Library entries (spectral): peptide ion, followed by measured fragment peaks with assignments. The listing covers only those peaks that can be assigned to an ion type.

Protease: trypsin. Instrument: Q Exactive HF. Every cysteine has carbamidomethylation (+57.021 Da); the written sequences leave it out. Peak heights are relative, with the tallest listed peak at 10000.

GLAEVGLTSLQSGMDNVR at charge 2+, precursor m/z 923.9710
143.12 = 1611 <a2>
171.11 = 2559 <b2>
175.12 = 2048 <y1>
201.09 = 2944 <AE internal>
201.12 = 930 <SL internal>
229.12 = 708 <EV internal>
242.15 = 3066 <b3>
300.16 = 1552 <AEV internal>
343.20 = 1229 <a4>
357.17 = 818 <AEVG internal>
371.19 = 3577 <b4>
388.23 = 2450 <y3>
442.27 = 1779 <a5>
470.26 = 883 <b5>
527.28 = 889 <b6>
622.36 = 695 <b7-H2O>
640.36 = 717 <b7>
691.32 = 2527 <y6>
778.35 = 4111 <y7>
889.38 = 1376 <y8-NH3>
906.41 = 4241 <y8>
1019.49 = 2715 <y9>
1106.53 = 6040 <y10>
1207.57 = 7881 <y11>
1320.66 = 2134 <y12>
1359.66 = 682 <y13-H2O>
1360.66 = 715 <y13-NH3>
1377.68 = 10000 <y13>
1476.75 = 2515 <y14>
Chance of being right: 0.99

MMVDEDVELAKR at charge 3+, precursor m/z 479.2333
102.06 = 3385 <immonium E>
104.05 = 10000 <immonium M>
157.13 = 1902 <LA-CO internal>
175.12 = 6356 <y1>
185.13 = 1142 <LA internal>
187.11 = 2968 <VD-CO internal>
203.12 = 5785 <MV-CO internal>
215.10 = 3981 <VD internal>
215.14 = 5274 <EL-CO internal>
231.12 = 1826 <MV internal>
235.09 = 8589 <a2>
243.13 = 2585 <EL internal>
245.08 = 2828 <b2-H2O>
263.09 = 3914 <b2>
299.69 = 1157 <y5-H2O^2>
303.21 = 1310 <y2>
360.10 = 2730 <DED internal>
374.25 = 4887 <y3>
415.74 = 1302 <y7^2>
459.17 = 1971 <b4-H2O>
487.33 = 6381 <y4>
537.77 = 6442 <y9^2>
587.31 = 7050 <y10^2>
616.38 = 9015 <y5>
652.83 = 3330 <y11^2>
715.44 = 5785 <y6>
830.48 = 4839 <y7>
959.51 = 2857 <y8>
1074.54 = 6545 <y9>
Chance of being right: 0.99

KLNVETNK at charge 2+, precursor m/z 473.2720
72.08 = 258 <immonium V>
84.08 = 6240 <immonium K-NH3>
86.10 = 2123 <immonium L/I>
101.11 = 586 <a1>
129.10 = 10000 <y1-H2O>
130.09 = 989 <y1-NH3>
147.11 = 1808 <y1>
225.16 = 246 <b2-NH3>
242.19 = 335 <b2>
244.13 = 208 <y2-NH3>
261.16 = 226 <y2>
362.20 = 673 <y3>
456.24 = 216 <LNVE internal>
464.76 = 2063 <p-NH3^2>
491.24 = 665 <y4>
590.32 = 334 <y5>
704.35 = 1746 <y6>
799.43 = 202 <b7>
817.45 = 1407 <y7>
Chance of being right: 0.99